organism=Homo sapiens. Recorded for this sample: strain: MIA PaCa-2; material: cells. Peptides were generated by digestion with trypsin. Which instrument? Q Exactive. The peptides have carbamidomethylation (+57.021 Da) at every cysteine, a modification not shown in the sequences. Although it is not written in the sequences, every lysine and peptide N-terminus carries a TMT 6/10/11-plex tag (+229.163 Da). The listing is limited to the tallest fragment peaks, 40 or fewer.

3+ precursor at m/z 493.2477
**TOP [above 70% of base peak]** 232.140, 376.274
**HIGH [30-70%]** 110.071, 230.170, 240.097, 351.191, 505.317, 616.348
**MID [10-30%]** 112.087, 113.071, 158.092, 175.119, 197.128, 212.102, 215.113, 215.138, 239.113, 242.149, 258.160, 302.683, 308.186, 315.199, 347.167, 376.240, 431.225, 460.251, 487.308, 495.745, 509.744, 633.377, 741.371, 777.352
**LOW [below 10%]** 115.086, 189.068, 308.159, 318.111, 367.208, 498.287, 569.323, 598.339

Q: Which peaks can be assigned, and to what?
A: 112.087 imm(R-NH3); 158.092 y1-NH3; 175.119 y1; 215.113 y2-NH3; 230.170 whole tag; 232.140 y2; 258.160 b2++; 318.111 int. GME; 347.167 y3; 351.191 b4++; 460.251 y4; 498.287 b2-NH3; 509.744 b7++; 569.323 b3-NH3; 741.371 b5-NH3; 777.352 y7

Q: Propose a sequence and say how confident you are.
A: ERAN[+0.9840]GMELDGR (90%)

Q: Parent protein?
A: Transformer-2 protein homolog alpha (TRA2A, Q13595), residues 178 to 188; number of other genes with the same peptide: 1.

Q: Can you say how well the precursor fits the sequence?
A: m/z (calc) = 493.2471; error = +1.3 ppm.

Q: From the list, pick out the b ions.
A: b2, b4 and b7.

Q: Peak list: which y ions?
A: y1, y2, y3, y4 and y7.